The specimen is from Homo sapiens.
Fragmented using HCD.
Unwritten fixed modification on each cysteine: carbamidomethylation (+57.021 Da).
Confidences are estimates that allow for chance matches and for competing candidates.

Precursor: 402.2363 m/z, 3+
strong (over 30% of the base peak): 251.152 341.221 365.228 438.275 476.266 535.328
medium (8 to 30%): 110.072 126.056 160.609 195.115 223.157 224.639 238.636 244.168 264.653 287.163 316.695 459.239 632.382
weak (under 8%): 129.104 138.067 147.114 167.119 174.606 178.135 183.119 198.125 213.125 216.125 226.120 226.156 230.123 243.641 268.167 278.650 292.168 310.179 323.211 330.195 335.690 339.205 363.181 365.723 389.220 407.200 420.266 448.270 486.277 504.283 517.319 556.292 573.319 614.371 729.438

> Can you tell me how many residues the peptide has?
11 residues.

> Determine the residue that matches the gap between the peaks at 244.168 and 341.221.
Spacing 97.053 -> proline (P), residue mass 97.053.

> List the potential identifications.
HLPQPPPPPPK, probability 0.99

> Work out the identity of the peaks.
147.114 (y1), 244.168 (y2), 341.221 (y3), 438.275 (y4), 535.328 (y5), 268.167 (y5^2), 632.382 (y6), 316.695 (y6^2), 729.438 (y7), 251.152 (b2), 174.606 (b3^2), 476.266 (b4), 238.636 (b4^2), 573.319 (b5), 287.163 (b5^2), 335.690 (b6^2), 129.104 (y1-H2O), 226.156 (y2-H2O), 323.211 (y3-H2O), 420.266 (y4-H2O), 330.195 (b3-H2O), 459.239 (b4-NH3), 230.123 (b4-NH3^2), 556.292 (b5-NH3), 278.650 (b5-NH3^2), 223.157 (a2), 448.270 (a4), 167.119 (internal PP-CO), 195.115 (internal PP), 198.125 (internal PQ-CO), 226.120 (internal PQ), 292.168 (internal PPP), 339.205 (internal LPQ), 389.220 (internal PPPP), 486.277 (internal PPPPP), 110.072 (Imm-H)

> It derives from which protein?
Zinc finger and BTB domain-containing protein 39 (ZBTB39, O15060), residues 198 to 208.

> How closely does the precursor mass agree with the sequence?
Calc. m/z 402.2328, error +8.8 ppm.

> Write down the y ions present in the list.
y1, y2, y3, y4, y5, y6 and y7.